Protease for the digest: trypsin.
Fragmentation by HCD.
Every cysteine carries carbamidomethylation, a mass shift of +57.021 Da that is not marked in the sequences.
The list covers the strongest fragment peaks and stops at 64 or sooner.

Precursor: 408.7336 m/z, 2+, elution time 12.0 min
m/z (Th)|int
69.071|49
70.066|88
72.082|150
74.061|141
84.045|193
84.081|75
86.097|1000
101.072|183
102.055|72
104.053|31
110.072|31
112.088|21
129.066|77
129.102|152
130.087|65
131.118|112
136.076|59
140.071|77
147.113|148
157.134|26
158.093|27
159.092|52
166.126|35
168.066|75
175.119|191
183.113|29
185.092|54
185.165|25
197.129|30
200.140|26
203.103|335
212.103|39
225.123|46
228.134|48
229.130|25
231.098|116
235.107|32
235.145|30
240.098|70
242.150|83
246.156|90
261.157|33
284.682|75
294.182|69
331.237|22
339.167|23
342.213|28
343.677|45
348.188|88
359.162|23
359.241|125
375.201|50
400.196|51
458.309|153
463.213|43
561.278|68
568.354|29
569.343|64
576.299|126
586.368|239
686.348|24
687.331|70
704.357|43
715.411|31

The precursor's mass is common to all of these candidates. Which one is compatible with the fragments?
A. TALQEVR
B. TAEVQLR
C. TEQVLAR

Answer: C

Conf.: near certain, 99%
Fragment matches: 86.097 = L/I immonium, 203.103 = a2+, 586.368 = y5+, 84.045 = E-H2O immonium, 175.119 = y1+, 101.072 = Q immonium, 458.309 = y4+, 72.082 = V immonium, 74.061 = a1+, 359.241 = y3+, 231.098 = b2+, 246.156 = y2+, 102.055 = E immonium, 569.343 = y5-NH3+, 228.134 = internal QV, 715.411 = y6+, 342.213 = y3-NH3+, 158.093 = y1-NH3+, 200.140 = internal QV-CO, 229.130 = y2-NH3+, 112.088 = R-NH3 immonium